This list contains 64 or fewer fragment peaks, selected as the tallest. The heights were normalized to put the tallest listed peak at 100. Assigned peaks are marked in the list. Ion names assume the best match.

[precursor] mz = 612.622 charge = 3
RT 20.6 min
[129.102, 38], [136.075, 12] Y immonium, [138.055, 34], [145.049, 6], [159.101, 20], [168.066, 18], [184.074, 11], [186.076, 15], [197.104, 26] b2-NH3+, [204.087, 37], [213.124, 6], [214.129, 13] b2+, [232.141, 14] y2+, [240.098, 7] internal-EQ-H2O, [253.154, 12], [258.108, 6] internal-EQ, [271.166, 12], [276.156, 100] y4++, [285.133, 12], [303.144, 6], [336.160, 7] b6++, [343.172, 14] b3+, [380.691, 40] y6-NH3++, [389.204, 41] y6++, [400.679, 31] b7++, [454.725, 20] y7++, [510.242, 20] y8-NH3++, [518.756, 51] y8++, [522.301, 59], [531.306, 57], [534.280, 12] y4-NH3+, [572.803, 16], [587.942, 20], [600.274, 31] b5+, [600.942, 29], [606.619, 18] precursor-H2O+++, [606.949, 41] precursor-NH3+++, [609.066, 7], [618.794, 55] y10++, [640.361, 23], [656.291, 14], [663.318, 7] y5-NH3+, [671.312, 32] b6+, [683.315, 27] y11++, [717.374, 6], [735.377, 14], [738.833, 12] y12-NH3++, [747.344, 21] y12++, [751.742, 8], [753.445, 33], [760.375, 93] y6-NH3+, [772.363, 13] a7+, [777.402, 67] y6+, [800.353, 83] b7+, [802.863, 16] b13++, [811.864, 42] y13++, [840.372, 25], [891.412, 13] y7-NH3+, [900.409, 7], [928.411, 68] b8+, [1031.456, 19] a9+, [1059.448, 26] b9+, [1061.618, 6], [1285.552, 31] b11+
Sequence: GREQEAEQMPEYRGR
Estimated confidence: confident, 99%
PTMs: none
Molecular formula: C74H118N26O27S
Matched intensity: 67%
Backbone bonds with an ion: 10 of 14
Order not fixed by the main ion series: G1-R2, P10-E11, Y12-R13, G14-R15

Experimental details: Biological source: Homo sapiens. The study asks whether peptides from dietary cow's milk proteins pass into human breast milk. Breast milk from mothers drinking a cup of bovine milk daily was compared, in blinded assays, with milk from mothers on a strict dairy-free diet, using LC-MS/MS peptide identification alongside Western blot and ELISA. The sample: material: breast milk. Fragmented using HCD.